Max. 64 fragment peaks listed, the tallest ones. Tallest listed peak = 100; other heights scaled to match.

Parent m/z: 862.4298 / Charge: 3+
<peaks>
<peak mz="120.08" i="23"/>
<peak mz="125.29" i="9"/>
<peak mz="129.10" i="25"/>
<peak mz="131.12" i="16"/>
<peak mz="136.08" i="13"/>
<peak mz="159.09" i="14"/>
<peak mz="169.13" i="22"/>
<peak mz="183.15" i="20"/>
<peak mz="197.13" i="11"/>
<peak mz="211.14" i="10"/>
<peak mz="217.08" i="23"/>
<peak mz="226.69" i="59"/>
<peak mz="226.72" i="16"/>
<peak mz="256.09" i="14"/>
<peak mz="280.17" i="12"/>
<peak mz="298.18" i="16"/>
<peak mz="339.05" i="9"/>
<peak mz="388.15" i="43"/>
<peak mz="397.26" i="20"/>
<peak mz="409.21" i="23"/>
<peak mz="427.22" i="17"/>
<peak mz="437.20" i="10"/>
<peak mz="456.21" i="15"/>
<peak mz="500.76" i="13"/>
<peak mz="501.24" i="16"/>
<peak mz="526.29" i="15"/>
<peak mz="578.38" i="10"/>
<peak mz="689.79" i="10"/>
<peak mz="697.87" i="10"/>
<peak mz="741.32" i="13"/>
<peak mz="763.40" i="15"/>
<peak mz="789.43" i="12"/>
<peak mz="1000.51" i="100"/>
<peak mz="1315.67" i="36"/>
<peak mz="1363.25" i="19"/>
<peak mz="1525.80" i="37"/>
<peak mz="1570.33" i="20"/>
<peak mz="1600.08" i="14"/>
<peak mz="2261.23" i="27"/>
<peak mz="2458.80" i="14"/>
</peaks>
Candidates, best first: {"DTGNIFSEPVPLSEVPDYLDHIK": "high, 90%"}
Modifications: none | Calculated mass: 2584.2697 Da | Precursor mass error: -0.8 ppm | Protein match: Peregrin (BRPF1, P55201) | Position in protein: 648-670 | Taxon: Homo sapiens | Precursor neutral mass: 2584.268 Da | Stretches of unproven order: D1-T2, G3-N4, F6-V10, P11-L12, S13-V15, P16-D20, H21-K23
Fragment annotation:
<peaks>
<peak mz="120.08" i="23"/> immonium F
<peak mz="125.29" i="9"/> none
<peak mz="129.10" i="25"/> y1-H2O
<peak mz="131.12" i="16"/> none
<peak mz="136.08" i="13"/> immonium Y
<peak mz="159.09" i="14"/> none
<peak mz="169.13" i="22"/> none
<peak mz="183.15" i="20"/> int. PL-CO
<peak mz="197.13" i="11"/> none
<peak mz="211.14" i="10"/> int. PL
<peak mz="217.08" i="23"/> b2
<peak mz="226.69" i="59"/> none
<peak mz="226.72" i="16"/> none
<peak mz="256.09" i="14"/> b3-H2O
<peak mz="280.17" i="12"/> none
<peak mz="298.18" i="16"/> int. PLS
<peak mz="339.05" i="9"/> none
<peak mz="388.15" i="43"/> b4
<peak mz="397.26" i="20"/> y3
<peak mz="409.21" i="23"/> none
<peak mz="427.22" i="17"/> int. PLSE
<peak mz="437.20" i="10"/> none
<peak mz="456.21" i="15"/> none
<peak mz="500.76" i="13"/> y8 2+
<peak mz="501.24" i="16"/> b5
<peak mz="526.29" i="15"/> int. PLSEV
<peak mz="578.38" i="10"/> none
<peak mz="689.79" i="10"/> none
<peak mz="697.87" i="10"/> none
<peak mz="741.32" i="13"/> int. PDYLDH
<peak mz="763.40" i="15"/> y13 2+
<peak mz="789.43" i="12"/> none
<peak mz="1000.51" i="100"/> y8
<peak mz="1315.67" i="36"/> y11
<peak mz="1363.25" i="19"/> none
<peak mz="1525.80" i="37"/> y13
<peak mz="1570.33" i="20"/> none
<peak mz="1600.08" i="14"/> none
<peak mz="2261.23" i="27"/> none
<peak mz="2458.80" i="14"/> none
</peaks>

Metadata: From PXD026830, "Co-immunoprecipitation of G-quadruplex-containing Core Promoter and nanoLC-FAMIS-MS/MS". The sample originates from Homo sapiens. Conditions of this sample: strain: HEK293T; material: nuclear extract; extract: pull-down with biotinylated G4-containing core promoter DNA; treatment: vehicle (DMSO). The proteins were cleaved with trypsin. For these measurements the instrument was Orbitrap Exploris 480 and fragmentation was done by HCD.